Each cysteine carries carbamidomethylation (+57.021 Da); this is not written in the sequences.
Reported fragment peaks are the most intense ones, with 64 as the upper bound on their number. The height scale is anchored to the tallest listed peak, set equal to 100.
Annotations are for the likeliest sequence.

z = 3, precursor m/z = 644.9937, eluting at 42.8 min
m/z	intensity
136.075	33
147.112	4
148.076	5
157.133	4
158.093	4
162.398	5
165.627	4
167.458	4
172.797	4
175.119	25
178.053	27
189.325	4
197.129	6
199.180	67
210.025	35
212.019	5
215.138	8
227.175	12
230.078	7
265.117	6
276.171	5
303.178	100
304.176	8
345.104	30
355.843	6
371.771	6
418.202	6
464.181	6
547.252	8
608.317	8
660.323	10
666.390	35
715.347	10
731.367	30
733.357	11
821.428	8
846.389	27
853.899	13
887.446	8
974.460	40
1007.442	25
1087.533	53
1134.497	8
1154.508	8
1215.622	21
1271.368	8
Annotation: 175.119 = y1+ | 303.178 = y2+ | 418.202 = y3+ | 547.252 = y4+ | 660.323 = y5+ | 731.367 = y6+ | 846.389 = y7+ | 974.460 = y8+ | 1087.533 = y9+ | 1215.622 = y10+ | 608.317 = y10++ | 853.899 = y15++ | 227.175 = b2+ | 158.093 = y1-NH3+ | 265.117 = y4-H2O++ | 199.180 = a2+ | 230.078 = internal DGG | 276.171 = internal FK | 345.104 = internal DGGD
Candidate: LLDGGDFKLQDALEDQR (prob. 0.99)
Chemical formula: C83H133N23O30; Calculated monoisotopic mass: 1931.9589 Da; Precursor error: +0.2 ppm; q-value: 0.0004; Measured neutral mass: 1931.959 Da

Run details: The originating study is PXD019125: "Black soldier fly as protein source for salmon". This sample is of Salmo salar origin. The study tested how diets with graded levels of black soldier fly larvae meal or paste, replacing part of the protein of a fishmeal and plant protein control diet, affect gut health, immune response and the skin mucus proteome of pre-smolt Atlantic salmon. Seven diets (two controls, three larvae meal levels, two larvae paste levels) were fed to triplicate tanks for seven weeks, and skin mucus from three fish per diet was analysed by label-free proteomics. Skin mucus soluble protein (20 µg in PBS, pH 8 with ammonium bicarbonate) digested with trypsin overnight; nanoLC (Ultimate 3000) coupled to Q Exactive LC-MS/MS; MaxQuant label-free (MaxLFQ) quantification against salmon proteome. The sample: material: skin mucus; time: 7 weeks of feeding. Digestion of the proteins employed trypsin. Measured on Q Exactive (HCD).